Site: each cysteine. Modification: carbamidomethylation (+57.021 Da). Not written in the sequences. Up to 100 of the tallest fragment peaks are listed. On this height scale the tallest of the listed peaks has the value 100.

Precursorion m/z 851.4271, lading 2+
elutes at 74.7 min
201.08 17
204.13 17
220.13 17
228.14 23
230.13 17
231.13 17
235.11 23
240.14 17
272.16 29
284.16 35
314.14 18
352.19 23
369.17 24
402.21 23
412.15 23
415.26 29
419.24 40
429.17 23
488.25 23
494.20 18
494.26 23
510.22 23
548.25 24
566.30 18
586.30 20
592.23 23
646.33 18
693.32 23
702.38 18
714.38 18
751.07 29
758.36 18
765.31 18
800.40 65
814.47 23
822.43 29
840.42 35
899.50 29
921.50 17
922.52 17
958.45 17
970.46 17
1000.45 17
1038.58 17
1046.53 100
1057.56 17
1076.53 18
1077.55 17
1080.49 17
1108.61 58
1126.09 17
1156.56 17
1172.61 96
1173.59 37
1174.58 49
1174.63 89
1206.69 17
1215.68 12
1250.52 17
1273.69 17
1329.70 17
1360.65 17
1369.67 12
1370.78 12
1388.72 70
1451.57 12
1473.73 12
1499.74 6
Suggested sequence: ANQDVQFVFSFPFR [fairly confident]
Mods: none
Molecular formula: C81H112N20O21
Theoretical neutral mass: 1700.8311 Da
Error: +5.0 ppm
Matched intensity: 27%
Bonds covered: 7 of 13
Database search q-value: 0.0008
Order not fixed by the main ion series: A1-Q3, F7-V8, F9-S10, P12-R14
Fragment ions: 419.24 = y3 | 566.30 = y4 | 800.40 = y6 | 1046.53 = y8 | 1174.58 = y9 | 1273.69 = y10 | 1388.72 = y11 | 314.14 = b3 | 429.17 = b4 | 402.21 = y3-NH3 | 1499.74 = y12-NH3 | 412.15 = b4-NH3 | 510.22 = b5-H2O

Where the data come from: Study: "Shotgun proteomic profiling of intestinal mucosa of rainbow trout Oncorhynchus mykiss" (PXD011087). The analysed material came from Oncorhynchus mykiss. Recorded for this sample: material: posterior intestinal mucosa; treatment: Yersinia ruckeri biotype 1 (CSF007-82) bath exposure; time: 3 days post exposure; extract: FASP tryptic digest. Digestion protease: trypsin. Analysis was carried out on TripleTOF 5600.